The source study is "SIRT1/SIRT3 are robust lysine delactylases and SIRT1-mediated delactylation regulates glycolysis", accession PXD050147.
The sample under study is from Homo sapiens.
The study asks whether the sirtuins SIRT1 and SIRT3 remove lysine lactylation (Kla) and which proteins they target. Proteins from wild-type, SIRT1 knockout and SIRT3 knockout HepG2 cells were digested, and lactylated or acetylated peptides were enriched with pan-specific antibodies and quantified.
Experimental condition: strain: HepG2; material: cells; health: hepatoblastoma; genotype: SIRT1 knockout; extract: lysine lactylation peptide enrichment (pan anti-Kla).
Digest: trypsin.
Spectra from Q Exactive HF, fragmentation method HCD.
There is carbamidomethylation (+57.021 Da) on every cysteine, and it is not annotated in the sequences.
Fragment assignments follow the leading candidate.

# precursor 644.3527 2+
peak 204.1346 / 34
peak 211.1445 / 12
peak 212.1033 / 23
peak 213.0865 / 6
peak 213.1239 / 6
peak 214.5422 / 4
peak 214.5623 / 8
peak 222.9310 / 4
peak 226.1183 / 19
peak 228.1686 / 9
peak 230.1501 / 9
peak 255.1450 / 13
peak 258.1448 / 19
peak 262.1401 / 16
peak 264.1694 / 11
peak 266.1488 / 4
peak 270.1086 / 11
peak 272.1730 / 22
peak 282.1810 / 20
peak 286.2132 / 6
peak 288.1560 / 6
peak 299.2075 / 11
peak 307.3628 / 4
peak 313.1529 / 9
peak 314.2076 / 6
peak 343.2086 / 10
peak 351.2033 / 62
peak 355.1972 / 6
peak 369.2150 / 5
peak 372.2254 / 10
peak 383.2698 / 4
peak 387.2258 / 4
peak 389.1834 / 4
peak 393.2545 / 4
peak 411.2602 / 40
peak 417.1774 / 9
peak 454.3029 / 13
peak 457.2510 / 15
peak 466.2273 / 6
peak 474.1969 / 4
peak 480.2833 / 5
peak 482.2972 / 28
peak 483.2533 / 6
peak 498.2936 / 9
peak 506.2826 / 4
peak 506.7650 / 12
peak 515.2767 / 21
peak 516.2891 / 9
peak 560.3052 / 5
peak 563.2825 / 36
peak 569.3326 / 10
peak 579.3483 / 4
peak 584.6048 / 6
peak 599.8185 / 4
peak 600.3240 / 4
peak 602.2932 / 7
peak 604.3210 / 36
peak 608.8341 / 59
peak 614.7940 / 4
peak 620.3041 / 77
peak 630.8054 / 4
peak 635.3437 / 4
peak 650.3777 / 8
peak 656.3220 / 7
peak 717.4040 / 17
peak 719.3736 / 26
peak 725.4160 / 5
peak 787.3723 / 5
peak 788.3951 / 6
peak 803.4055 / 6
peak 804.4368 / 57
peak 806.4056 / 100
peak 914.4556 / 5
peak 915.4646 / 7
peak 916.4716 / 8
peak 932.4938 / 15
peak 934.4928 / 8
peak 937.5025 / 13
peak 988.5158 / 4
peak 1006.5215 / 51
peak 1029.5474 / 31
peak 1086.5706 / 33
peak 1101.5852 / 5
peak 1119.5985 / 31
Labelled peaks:
204.1346	y2 +GK
351.2033	y3 +F
466.2273	y4 +D
563.2825	y5 +P
620.3041	y6 +G
719.3736	y7 +V
806.4056	y8 +S
1006.5215	y9 +K[Lactyl]
1119.5985	y10 +L
560.3052	y10++
608.8341	y11++ +P
282.1810	b3 +APL
482.2972	b4 +K[Lactyl]
569.3326	b5 +S
725.4160	b7 +VG
937.5025	b9 +PD
602.2932	y6-H2O
788.3951	y8-H2O
988.5158	y9-H2O
1101.5852	y10-H2O
600.3240	y11-NH3++
264.1694	b3-H2O
454.3029	a4
635.3437	parent-H2O++
211.1445	internal PL
213.0865	internal PD
270.1086	internal GPD
286.2132	internal LK[Lactyl]-CO
288.1560	internal K[Lactyl]S
314.2076	internal LK[Lactyl]
369.2150	internal K[Lactyl]SV-H2O
387.2258	internal K[Lactyl]SV
411.2602	internal PLK[Lactyl]
417.1774	internal GPDF
498.2936	internal PLK[Lactyl]S
Peptide candidates: {"APLK[Lactyl]SVGPDFGK": "favoured, 75%"}
Precursor neutral mass: 1286.691 Da